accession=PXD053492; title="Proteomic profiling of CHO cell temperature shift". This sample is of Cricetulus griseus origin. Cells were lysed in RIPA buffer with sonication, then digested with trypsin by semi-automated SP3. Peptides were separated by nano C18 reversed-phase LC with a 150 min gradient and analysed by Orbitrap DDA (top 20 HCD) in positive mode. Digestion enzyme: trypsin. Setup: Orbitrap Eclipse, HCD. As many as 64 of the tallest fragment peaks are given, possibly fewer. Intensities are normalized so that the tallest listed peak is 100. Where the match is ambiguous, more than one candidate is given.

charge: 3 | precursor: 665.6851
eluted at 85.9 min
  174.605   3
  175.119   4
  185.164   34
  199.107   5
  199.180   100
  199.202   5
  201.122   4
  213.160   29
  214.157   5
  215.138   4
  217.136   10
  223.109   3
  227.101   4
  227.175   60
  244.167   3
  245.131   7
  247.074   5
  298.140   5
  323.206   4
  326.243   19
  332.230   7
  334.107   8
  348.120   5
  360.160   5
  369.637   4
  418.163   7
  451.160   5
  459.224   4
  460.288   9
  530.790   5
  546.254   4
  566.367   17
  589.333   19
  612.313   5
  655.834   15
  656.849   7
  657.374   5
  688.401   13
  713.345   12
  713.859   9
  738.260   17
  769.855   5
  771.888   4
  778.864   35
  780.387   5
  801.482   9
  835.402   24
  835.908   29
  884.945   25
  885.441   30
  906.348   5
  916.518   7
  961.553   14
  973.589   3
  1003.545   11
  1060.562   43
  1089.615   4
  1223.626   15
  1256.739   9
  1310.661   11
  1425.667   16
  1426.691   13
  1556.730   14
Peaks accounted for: y3 +GKK 332.23 | y4 +Q 460.29 | y5 +E 589.33 | y6 +V 688.40 | y7 +L 801.48 | y8 +D 916.52 | y9 +S 1003.55 | y10 +G 1060.56 | y10++ 530.79 | y11 +Y 1223.63 | y11++ 612.31 | y12 +S 1310.66 | y12++ 655.83 | y13 +D 1425.67 | y13++ 713.35 | y14 +M 1556.73 | y14++ 778.86 | y15++ +I 835.40 | y16++ +V 884.95 | b2 +II 227.18 | b3 +V 326.24 | y14-H2O++ 769.86 | a2 199.18 | internal-IV-CO 185.16 | internal-IV 213.16 | internal-IM-CO 217.14 | internal-IM 245.13 | internal-MD 247.07 | internal-MDS 334.11 | internal-IMD 360.16 | internal-VIMD 459.22 | y15++ isotope 835.91 | y16++ isotope 885.44
Suggested sequence: IIVIMDSYGSDLVEQGKK
Probability: 99%
Other candidates: -
Chemical formula: C88H147N21O29S
Theoretical neutral mass: 1994.0394 Da
Explained intensity: 78%
Backbone bonds with an ion: 14 of 17
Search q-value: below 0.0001
Order taken from the database: G16-K18